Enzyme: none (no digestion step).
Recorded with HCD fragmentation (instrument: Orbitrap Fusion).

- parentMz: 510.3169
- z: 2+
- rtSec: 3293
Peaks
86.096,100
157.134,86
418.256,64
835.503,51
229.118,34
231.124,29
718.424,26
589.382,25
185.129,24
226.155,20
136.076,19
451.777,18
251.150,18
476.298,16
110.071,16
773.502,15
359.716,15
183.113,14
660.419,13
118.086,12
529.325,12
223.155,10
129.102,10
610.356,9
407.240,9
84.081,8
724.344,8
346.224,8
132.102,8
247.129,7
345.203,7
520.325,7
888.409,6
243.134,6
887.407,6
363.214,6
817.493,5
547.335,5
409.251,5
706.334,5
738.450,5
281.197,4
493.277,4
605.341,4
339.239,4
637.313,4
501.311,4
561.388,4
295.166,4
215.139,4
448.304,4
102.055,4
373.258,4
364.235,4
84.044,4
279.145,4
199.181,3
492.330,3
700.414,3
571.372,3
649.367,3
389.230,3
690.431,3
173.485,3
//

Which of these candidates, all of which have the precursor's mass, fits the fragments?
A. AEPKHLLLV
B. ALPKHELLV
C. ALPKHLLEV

ALPKHLLEV, listed as C. Count the b and y ions that match: 2 for A, 8 for B and 11 for C.

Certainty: 99%
Fragment assignments:
ion	m/z
imm E-18	84.044
imm K-17	84.081
imm L/I	86.096
imm E	102.055
imm H	110.071
y1	118.086
a2	157.134
b2	185.129
internal LE-28	215.139
internal HL-28	223.155
internal PK	226.155
y2-18	229.118
internal LE	243.134
y2	247.129
internal HL	251.150
internal LPK	339.239
internal PKH	363.214
internal HLL	364.235
y7-18^2	409.251
y7^2	418.256
b8^2	451.777
internal LPKH	476.298
internal KHLL	492.330
internal HLLE	493.277
p-18^2	501.311
b5-18	529.325
b5	547.335
internal PKHLL	589.382
y5	610.356
b6	660.419
internal PKHLLE	718.424
y6	738.450
b7	773.502
y7-18	817.493
y7	835.503